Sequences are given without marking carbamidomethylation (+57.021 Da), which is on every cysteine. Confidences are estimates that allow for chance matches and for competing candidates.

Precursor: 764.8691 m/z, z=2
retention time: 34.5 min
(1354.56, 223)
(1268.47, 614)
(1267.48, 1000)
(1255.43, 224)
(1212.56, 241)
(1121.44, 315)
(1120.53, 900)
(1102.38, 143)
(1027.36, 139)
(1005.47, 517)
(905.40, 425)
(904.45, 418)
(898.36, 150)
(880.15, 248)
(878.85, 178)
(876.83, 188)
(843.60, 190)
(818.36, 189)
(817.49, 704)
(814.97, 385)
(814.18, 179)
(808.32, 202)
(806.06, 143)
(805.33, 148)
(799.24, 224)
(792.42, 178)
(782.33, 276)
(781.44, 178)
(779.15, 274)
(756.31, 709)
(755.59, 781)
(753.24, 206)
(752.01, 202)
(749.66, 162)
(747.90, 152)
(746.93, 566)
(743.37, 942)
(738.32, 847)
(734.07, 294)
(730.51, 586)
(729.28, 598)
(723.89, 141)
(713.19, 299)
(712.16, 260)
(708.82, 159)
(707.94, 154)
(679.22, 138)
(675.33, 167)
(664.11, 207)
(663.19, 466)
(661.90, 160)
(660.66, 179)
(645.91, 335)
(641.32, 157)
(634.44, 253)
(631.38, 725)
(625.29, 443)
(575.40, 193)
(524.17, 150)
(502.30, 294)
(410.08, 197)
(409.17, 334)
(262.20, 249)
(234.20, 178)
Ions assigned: y4 502.30; y5 +E 631.38; y7 +SV 817.49; y8 +S 904.45; y9 +T 1005.47; y10 +D 1120.53; y11 +F 1267.48; y11^2 634.44; y12^2 +F 707.94; b2 +NF 262.20; b3 +F 409.17; b4 +D 524.17; b5 +T 625.29; b6 +S 712.16; b7 +S 799.24; b8 +V 898.36; b9 +E 1027.36; b11 +DI 1255.43; b12 +V 1354.56; b7-NH3 782.33; a2 234.20; p-H2O^2 755.59; y7+i 818.36; y10+i 1121.44; y11+i 1268.47
Matches: {"NFFDTSSVEDIVR": "99%"}
PTMs: none
Formula: C67H101N17O24
Precursor mass error: +2.0 ppm
Intensity explained: 46%
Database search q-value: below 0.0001
Neutral mass: 1527.724 Da
Residues the ladder does not order: D10-I11

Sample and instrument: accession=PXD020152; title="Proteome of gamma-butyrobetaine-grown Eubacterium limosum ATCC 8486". Sample from Eubacterium limosum. Conditions of this sample: strain: ATCC 8486; genome: CP019962.1; material: cells; treatment: gamma-butyrobetaine as growth substrate; dose: 50 mM; medium: defined anaerobic low salt medium. Enzyme: trypsin. Source instrument: Orbitrap Fusion. Fragment tolerance: 0.5 m/z.